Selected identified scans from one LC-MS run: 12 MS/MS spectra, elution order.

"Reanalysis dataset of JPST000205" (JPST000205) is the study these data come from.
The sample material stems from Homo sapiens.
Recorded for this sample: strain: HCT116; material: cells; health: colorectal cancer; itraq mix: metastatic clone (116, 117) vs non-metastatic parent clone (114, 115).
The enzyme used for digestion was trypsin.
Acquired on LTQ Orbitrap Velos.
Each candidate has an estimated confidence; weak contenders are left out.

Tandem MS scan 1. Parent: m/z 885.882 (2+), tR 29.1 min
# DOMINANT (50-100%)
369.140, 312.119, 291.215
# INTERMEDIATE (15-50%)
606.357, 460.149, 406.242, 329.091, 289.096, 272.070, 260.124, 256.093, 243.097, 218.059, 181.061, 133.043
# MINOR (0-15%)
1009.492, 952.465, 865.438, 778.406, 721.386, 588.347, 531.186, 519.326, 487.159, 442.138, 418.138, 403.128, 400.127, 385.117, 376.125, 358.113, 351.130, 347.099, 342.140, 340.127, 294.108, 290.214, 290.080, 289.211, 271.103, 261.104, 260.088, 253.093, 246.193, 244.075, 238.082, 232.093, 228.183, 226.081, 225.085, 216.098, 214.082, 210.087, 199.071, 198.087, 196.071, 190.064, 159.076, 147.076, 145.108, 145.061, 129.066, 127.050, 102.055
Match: (+42.01)-AEC(+57.02)GASGSGSSGDSLDK(+144.10) (prob. 99%)
Order taken from the database: A1-E2, S6-S8
Assigned peaks: 102.055 = E immonium; 133.043 = C(cam) immonium; 145.108 = whole tag; 198.087 = internal-GAS-H2O; 214.082 = internal-SGS-H2O; 216.098 = internal-GAS; 225.085 = b2-H2O; 232.093 = internal-SGS; 243.097 = b2; 260.088 = internal-SGD; 289.096 = internal-C(+57.02)GA; 291.215 = y1; 329.091 = internal-EC(+57.02)G-H2O; 347.099 = internal-EC(+57.02)G; 385.117 = b3-H2O; 403.128 = b3; 406.242 = y2; 418.138 = internal-EC(+57.02)GA; 442.138 = b4-H2O; 460.149 = b4; 519.326 = y3; 531.186 = b5; 588.347 = y4-H2O; 606.357 = y4; 721.386 = y5; 778.406 = y6; 865.438 = y7; 952.465 = y8; 1009.492 = y9

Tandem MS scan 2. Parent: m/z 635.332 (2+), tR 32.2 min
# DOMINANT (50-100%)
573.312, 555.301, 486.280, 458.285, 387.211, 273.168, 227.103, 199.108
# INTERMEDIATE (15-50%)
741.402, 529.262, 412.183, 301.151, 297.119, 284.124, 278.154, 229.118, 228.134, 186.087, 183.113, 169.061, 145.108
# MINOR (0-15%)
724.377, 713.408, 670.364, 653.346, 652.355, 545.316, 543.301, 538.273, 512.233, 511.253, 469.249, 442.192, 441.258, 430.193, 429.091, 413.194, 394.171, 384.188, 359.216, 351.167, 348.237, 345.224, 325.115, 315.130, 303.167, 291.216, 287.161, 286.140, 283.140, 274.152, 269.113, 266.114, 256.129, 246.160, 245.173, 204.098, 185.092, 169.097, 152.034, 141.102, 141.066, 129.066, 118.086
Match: (+144.10)-QNVSPAPEGQV (prob. 99%)
Order taken from the database: P7-E8, G9-Q10
Assigned peaks: 118.086 = y1; 141.102 = internal-PA-CO; 145.108 = whole tag; 169.097 = internal-PA; 185.092 = internal-SP; 186.087 = internal-GQ; 199.108 = internal-PE-CO; 227.103 = internal-PE; 228.134 = y2-H2O; 229.118 = y2-NH3; 245.173 = a1; 256.129 = internal-SPA; 266.114 = internal-PEG-H2O; 273.168 = b1; 283.140 = internal-NVS-H2O; 284.124 = internal-PEG; 286.140 = y3-NH3; 297.119 = internal-EGQ-H2O; 301.151 = internal-NVS; 303.167 = y3; 315.130 = internal-EGQ; 359.216 = a2; 387.211 = b2; 412.183 = internal-PEGQ; 458.285 = a3; 469.249 = b3-NH3; 486.280 = b3; 511.253 = y5-H2O; 512.233 = y5-NH3; 529.262 = y5; 545.316 = a4; 555.301 = b4-H2O; 573.312 = b4; 652.355 = b5-H2O; 670.364 = b5; 713.408 = a6; 724.377 = b6-NH3; 741.402 = b6

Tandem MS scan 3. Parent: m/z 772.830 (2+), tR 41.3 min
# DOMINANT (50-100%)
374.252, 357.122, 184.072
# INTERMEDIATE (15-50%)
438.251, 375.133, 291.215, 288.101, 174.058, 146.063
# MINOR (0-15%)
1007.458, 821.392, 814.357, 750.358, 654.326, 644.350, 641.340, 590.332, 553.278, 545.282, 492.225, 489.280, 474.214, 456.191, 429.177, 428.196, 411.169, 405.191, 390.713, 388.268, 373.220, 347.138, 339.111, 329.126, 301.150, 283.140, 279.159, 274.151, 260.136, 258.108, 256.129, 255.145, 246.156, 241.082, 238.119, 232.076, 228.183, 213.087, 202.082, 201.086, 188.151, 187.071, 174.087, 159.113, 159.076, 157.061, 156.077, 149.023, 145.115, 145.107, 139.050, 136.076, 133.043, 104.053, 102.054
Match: (+42.01)-MNSVGEAC(+57.02)TDM(+15.99)K(+144.10) (prob. 99%)
Order taken from the database: V4-A7
Assigned peaks: 102.054 = E immonium; 104.053 = M immonium; 133.043 = C(cam) immonium; 146.063 = a1; 174.058 = b1; 258.108 = internal-GEA; 283.140 = internal-NSV-H2O; 288.101 = b2; 291.215 = y1; 301.150 = internal-NSV; 347.138 = a3; 357.122 = b3-H2O; 374.252 = y2-CH4SO; 375.133 = b3; 438.251 = y2; 456.191 = b4-H2O; 489.280 = y3-CH4SO; 553.278 = y3; 654.326 = y4; 750.358 = y5-CH4SO; 814.357 = y5; 821.392 = y6-CH4SO; 1007.458 = y8-CH4SO

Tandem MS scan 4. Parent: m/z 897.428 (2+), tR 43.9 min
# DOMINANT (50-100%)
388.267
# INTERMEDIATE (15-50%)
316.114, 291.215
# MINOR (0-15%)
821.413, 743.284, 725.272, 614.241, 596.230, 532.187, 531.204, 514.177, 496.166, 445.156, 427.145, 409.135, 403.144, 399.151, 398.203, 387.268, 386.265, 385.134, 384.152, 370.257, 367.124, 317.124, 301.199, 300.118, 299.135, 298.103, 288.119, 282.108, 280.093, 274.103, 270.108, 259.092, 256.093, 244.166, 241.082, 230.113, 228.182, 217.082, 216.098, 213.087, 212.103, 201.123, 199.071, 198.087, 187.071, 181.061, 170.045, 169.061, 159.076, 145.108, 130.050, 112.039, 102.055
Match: (+42.01)-SEGESQTVLSSGSDPK(+144.10) (prob. 99%)
Order taken from the database: Q6-L9, S10-D14
Assigned peaks: 102.055 = a1; 130.050 = b1; 145.108 = whole tag; 159.076 = internal-EG-CO; 169.061 = internal-EG-H2O; 187.071 = internal-EG; 198.087 = internal-SQ-H2O; 199.071 = internal-ES-H2O; 201.123 = internal-TV; 212.103 = internal-QT-H2O; 213.087 = internal-DP; 216.098 = internal-SQ; 217.082 = internal-ES; 230.113 = internal-QT; 241.082 = b2-H2O; 256.093 = internal-GES-H2O; 259.092 = b2; 274.103 = internal-GES; 282.108 = internal-SDP-H2O; 288.119 = a3; 291.215 = y1; 298.103 = b3-H2O; 300.118 = internal-SDP; 316.114 = b3; 370.257 = y2-H2O; 388.267 = y2; 403.144 = internal-EGES; 427.145 = b4-H2O; 445.156 = b4; 514.177 = b5-H2O; 532.187 = b5; 743.284 = b7-H2O; 821.413 = y7

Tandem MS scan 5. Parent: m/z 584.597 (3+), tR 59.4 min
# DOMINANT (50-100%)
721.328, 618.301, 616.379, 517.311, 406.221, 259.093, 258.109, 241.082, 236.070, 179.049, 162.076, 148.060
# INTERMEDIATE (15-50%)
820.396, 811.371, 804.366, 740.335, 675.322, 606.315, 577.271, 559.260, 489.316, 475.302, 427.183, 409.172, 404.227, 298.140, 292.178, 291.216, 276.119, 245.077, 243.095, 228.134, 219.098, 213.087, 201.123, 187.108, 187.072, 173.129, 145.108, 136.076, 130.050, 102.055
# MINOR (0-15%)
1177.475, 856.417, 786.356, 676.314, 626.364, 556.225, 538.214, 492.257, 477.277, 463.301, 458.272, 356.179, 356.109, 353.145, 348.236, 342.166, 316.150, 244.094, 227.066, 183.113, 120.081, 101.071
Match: (+144.10)-FNPDGEEEDVTVQE (prob. 99%)
Order taken from the database: P3-D4, E7-D9, V10-V12
Assigned peaks: 101.071 = Q immonium; 102.055 = E immonium; 120.081 = F immonium; 130.050 = y1-H2O; 145.108 = whole tag; 148.060 = y1; 258.109 = y2-H2O; 259.093 = y2-NH3; 276.119 = y2; 292.178 = b1; 298.140 = internal-DVT-H2O; 316.150 = internal-DVT; 406.221 = b2; 618.301 = b4; 675.322 = b5; 786.356 = b6-H2O; 804.366 = b6; 1177.475 = b9

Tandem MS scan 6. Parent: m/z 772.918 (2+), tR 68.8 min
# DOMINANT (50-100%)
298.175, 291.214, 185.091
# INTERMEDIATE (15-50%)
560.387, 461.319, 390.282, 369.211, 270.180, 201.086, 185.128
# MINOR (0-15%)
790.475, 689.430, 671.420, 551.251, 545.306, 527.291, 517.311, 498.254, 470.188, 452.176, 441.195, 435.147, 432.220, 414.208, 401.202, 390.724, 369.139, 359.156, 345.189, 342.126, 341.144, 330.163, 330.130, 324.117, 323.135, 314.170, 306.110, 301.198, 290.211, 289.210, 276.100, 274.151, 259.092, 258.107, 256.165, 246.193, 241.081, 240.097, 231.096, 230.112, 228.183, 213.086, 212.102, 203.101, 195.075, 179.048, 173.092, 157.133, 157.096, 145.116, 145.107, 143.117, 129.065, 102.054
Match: (+42.01)-AALAEEQTEVAVK(+144.10) (prob. 99%)
Order taken from the database: A1-A2, E6-Q7
Assigned peaks: 102.054 = E immonium; 157.096 = a2; 157.133 = internal-AL-CO; 173.092 = internal-AE-CO; 185.091 = b2; 185.128 = internal-AL; 201.086 = internal-AE; 203.101 = internal-TE-CO; 212.102 = internal-QT-H2O; 213.086 = internal-TE-H2O; 230.112 = internal-QT; 231.096 = internal-TE; 240.097 = internal-EQ-H2O; 241.081 = internal-EE-H2O; 256.165 = internal-ALA; 258.107 = internal-EQ; 259.092 = internal-EE; 270.180 = a3; 291.214 = y1; 298.175 = b3; 314.170 = internal-LAE; 330.130 = internal-AEE; 330.163 = internal-TEV; 341.144 = internal-EQT-H2O; 359.156 = internal-EQT; 369.211 = b4; 390.282 = y2; 401.202 = internal-TEVA; 461.319 = y3; 498.254 = b5; 560.387 = y4; 671.420 = y5-H2O; 689.430 = y5; 790.475 = y6

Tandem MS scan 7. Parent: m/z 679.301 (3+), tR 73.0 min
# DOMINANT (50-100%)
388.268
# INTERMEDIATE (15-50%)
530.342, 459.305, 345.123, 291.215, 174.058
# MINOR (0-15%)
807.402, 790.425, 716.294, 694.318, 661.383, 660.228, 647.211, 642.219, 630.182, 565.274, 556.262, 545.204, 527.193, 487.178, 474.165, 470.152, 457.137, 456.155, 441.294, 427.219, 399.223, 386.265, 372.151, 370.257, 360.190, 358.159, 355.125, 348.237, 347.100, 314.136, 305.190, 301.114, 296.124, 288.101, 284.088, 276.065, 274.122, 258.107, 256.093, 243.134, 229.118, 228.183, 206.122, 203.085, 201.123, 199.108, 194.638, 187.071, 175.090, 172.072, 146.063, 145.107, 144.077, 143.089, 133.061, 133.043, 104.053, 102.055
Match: (+42.01)-MNGEADC(+57.02)PTDLEMAAPK(+144.10) (prob. 99%)
Order taken from the database: C7-L11
Assigned peaks: 102.055 = E immonium; 104.053 = M immonium; 133.043 = C(cam) immonium; 144.077 = internal-NG-CO; 145.107 = whole tag; 146.063 = a1; 172.072 = internal-NG; 174.058 = b1; 175.090 = internal-MA-CO; 187.071 = internal-GE; 194.638 = y2^2; 199.108 = internal-PT; 201.123 = internal-DL-CO; 203.085 = internal-MA; 229.118 = internal-DL; 243.134 = internal-LE; 258.107 = internal-GEA; 274.122 = internal-MAA; 276.065 = internal-DC(+57.02); 288.101 = b2; 291.215 = y1; 296.124 = internal-PTD-H2O; 301.114 = internal-NGE; 314.136 = internal-PTD; 345.123 = b3; 347.100 = internal-ADC(+57.02); 358.159 = internal-DLE; 370.257 = y2-H2O; 372.151 = internal-NGEA; 388.268 = y2; 427.219 = internal-PTDL; 441.294 = y3-H2O; 456.155 = b4-H2O; 457.137 = b4-NH3; 459.305 = y3; 474.165 = b4; 527.193 = b5-H2O; 530.342 = y4; 545.204 = b5; 556.262 = internal-PTDLE; 642.219 = b6-H2O; 660.228 = b6; 661.383 = y5; 790.425 = y6

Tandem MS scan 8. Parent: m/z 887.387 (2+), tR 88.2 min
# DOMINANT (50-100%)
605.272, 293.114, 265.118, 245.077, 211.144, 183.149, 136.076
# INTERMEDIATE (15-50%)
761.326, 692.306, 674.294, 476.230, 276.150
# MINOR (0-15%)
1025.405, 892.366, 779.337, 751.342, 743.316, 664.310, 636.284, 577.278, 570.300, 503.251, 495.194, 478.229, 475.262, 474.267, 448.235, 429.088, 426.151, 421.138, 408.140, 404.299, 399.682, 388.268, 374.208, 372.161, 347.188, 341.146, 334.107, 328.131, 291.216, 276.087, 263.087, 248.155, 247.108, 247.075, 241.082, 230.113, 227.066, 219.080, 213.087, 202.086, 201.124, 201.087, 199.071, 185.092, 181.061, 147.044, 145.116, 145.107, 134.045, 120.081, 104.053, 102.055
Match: (+144.10)-MAEESSMDLPIYED (prob. 99%)
Order taken from the database: M7-D8, P10-I11
Assigned peaks: 102.055 = E immonium; 104.053 = M immonium; 134.045 = y1; 136.076 = Y immonium; 183.149 = internal-LP-CO; 201.087 = internal-AE; 211.144 = internal-LP; 219.080 = internal-SM; 245.077 = y2-H2O; 247.075 = internal-MD; 248.155 = a1; 263.087 = y2; 265.118 = internal-YE-CO; 276.150 = b1; 293.114 = internal-YE; 334.107 = internal-SMD; 347.188 = b2; 374.208 = internal-PIY; 408.140 = y3-H2O; 421.138 = internal-SSMD; 426.151 = y3; 448.235 = a3; 476.230 = b3; 503.251 = internal-PIYE; 577.278 = a4; 605.272 = b4; 636.284 = y5; 664.310 = a5; 674.294 = b5-H2O; 692.306 = b5; 751.342 = a6; 761.326 = b6-H2O; 779.337 = b6; 892.366 = b7-H2O; 1025.405 = b8

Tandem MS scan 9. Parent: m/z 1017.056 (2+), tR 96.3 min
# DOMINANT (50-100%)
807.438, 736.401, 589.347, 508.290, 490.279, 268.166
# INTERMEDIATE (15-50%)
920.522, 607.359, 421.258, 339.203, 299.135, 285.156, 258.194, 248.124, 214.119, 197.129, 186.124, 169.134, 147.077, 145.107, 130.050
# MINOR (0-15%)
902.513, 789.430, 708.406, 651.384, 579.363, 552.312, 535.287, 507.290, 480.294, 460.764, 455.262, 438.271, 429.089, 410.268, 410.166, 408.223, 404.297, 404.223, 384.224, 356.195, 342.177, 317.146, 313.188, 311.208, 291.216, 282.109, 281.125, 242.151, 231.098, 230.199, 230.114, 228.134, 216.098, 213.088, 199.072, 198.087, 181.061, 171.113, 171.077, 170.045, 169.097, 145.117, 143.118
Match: (+144.10)-IYSVEALPVAAVNVQSTQ (prob. 99%)
Order taken from the database: P8-S16
Assigned peaks: 130.050 = y1-NH3; 143.118 = internal-VA-CO; 147.077 = y1; 169.134 = internal-PV-CO; 171.113 = internal-VA; 186.124 = internal-VN-CO; 197.129 = internal-PV; 198.087 = internal-QS-H2O; 214.119 = internal-VN; 216.098 = internal-QS; 228.134 = internal-VQ; 230.114 = y2-H2O; 230.199 = a1; 231.098 = y2-NH3; 242.151 = internal-VAA; 248.124 = y2; 258.194 = b1; 268.166 = internal-PVA; 285.156 = internal-AVN; 313.188 = internal-VNV; 317.146 = y3-H2O; 339.203 = internal-PVAA; 342.177 = internal-NVQ; 356.195 = internal-AAVN; 384.224 = internal-AVNV; 421.258 = b2; 438.271 = internal-PVAAV; 480.294 = a3; 490.279 = b3-H2O; 508.290 = b3; 552.312 = internal-PVAAVN; 579.363 = a4; 589.347 = b4-H2O; 607.359 = b4; 708.406 = a5; 736.401 = b5; 789.430 = b6-H2O; 807.438 = b6; 902.513 = b7-H2O; 920.522 = b7

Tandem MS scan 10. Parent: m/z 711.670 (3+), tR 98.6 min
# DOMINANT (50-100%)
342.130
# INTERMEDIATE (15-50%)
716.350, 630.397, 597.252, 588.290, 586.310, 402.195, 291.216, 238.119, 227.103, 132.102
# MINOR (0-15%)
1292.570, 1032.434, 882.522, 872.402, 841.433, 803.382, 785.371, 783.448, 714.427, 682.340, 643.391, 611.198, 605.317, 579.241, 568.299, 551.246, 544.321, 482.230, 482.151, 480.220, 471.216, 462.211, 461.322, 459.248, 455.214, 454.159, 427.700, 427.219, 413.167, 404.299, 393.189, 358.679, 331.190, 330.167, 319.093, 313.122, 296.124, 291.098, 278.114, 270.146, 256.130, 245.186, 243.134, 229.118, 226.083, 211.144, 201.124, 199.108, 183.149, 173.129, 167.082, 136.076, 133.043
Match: (+144.10)-WQEQSC(+57.02)SLEPSAPEDLL (prob. 99%)
Order taken from the database: C6-E9, P10-A12, P13-D15
Assigned peaks: 132.102 = y1; 133.043 = C(cam) immonium; 238.119 = internal-PSA-H2O; 245.186 = y2; 256.130 = internal-PSA; 330.167 = internal-SLE; 331.190 = b1; 342.130 = internal-PED; 413.167 = internal-APED; 427.219 = internal-SLEP; 455.214 = internal-PEDL; 459.248 = b2; 568.299 = y5-H2O; 586.310 = y5; 588.290 = b3; 597.252 = internal-PSAPED; 716.350 = b4; 785.371 = b5-H2O; 803.382 = b5; 841.433 = y8; 1032.434 = b7-H2O; 1292.570 = b9

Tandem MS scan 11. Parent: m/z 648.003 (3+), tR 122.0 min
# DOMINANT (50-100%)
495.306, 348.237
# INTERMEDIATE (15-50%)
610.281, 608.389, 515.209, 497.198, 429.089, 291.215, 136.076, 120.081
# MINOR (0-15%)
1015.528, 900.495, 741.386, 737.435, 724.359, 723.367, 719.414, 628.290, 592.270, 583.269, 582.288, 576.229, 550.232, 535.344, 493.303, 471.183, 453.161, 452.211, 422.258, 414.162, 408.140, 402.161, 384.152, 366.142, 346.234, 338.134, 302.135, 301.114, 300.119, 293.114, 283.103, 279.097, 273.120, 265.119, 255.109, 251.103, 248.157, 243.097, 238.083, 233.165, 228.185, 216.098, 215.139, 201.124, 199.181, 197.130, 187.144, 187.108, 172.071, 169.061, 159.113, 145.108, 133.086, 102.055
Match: (+42.01)-AEGNTLISVDYEIFGK(+144.10) (prob. 99%)
Order taken from the database: A1-E2, S8-V9
Assigned peaks: 102.055 = E immonium; 120.081 = F immonium; 136.076 = Y immonium; 159.113 = internal-SV-CO; 172.071 = internal-GN; 187.108 = internal-SV; 187.144 = internal-TL-CO; 197.130 = internal-TL-H2O; 201.124 = internal-IS; 215.139 = internal-TL; 216.098 = internal-NT; 243.097 = b2; 248.157 = y3^2; 251.103 = internal-DY-CO; 255.109 = internal-GNT-H2O; 265.119 = internal-YE-CO; 273.120 = internal-GNT; 279.097 = internal-DY; 283.103 = internal-EGN-H2O; 291.215 = y1; 293.114 = internal-YE; 300.119 = b3; 301.114 = internal-EGN; 302.135 = internal-SVD; 348.237 = y2; 402.161 = internal-EGNT; 408.140 = internal-DYE; 414.162 = b4; 495.306 = y3; 497.198 = b5-H2O; 515.209 = b5; 608.389 = y4; 610.281 = b6-H2O; 628.290 = b6; 723.367 = b7-H2O; 724.359 = b7-NH3; 737.435 = y5; 741.386 = b7; 900.495 = y6; 1015.528 = y7

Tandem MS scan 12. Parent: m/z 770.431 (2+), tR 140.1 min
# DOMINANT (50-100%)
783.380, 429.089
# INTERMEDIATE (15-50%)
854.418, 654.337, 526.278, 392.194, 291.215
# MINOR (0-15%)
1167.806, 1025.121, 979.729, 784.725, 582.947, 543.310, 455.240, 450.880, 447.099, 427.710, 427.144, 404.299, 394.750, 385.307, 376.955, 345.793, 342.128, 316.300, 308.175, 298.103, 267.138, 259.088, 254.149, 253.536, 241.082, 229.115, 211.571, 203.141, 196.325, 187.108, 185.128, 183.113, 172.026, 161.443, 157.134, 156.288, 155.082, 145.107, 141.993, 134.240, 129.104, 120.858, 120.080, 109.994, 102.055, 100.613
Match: (+144.10)-YFAQEAISVLALA (prob. 99%)
Order taken from the database: I7-A11, L12-A13
Assigned peaks: 102.055 = E immonium; 120.080 = F immonium; 185.128 = y2-H2O; 203.141 = y2; 308.175 = b1; 455.240 = b2; 526.278 = b3; 654.337 = b4; 783.380 = b5; 854.418 = b6